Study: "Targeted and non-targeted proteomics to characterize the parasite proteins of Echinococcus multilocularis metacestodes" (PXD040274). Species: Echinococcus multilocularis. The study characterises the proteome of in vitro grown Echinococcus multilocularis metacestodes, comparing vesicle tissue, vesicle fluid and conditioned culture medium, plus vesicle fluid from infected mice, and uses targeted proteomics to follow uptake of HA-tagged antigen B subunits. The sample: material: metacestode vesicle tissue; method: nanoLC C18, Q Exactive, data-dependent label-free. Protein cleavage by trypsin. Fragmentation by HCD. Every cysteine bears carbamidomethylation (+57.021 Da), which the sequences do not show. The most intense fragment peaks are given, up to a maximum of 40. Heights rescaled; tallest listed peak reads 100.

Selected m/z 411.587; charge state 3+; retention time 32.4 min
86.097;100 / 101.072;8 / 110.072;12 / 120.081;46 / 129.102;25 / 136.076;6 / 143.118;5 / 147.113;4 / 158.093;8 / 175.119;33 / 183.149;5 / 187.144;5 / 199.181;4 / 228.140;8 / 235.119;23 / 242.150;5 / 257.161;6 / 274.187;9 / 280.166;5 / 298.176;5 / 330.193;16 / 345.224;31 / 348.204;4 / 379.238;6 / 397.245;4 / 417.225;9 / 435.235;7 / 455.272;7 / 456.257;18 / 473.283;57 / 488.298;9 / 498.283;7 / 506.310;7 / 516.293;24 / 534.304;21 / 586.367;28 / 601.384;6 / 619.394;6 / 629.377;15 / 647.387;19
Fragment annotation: 175.119 (y1), 274.187 (y2), 345.224 (y3), 473.283 (y4), 586.367 (y5), 235.119 (b2), 348.204 (b3), 435.235 (b4), 534.304 (b5), 647.387 (b6), 158.093 (y1-NH3), 257.161 (y2-NH3), 455.272 (y4-H2O), 456.257 (y4-NH3), 330.193 (b3-H2O), 417.225 (b4-H2O), 516.293 (b5-H2O), 629.377 (b6-H2O), 506.310 (a5), 619.394 (a6), 242.150 (internal LQ), 280.166 (internal PIS-H2O), 298.176 (internal PIS), 397.245 (internal PISV), 86.097 (imm. L/I), 101.072 (imm. Q), 110.072 (imm. H)
Sequence: HPISVLLQAVR (near certain)
PTMs: none
Molecular formula: C56H97N17O14
Monoisotopic mass: 1231.7401 Da
Bond coverage: 9 of 10
Neutral mass: 1231.739 Da
Residues whose order the peaks leave open: H1-P2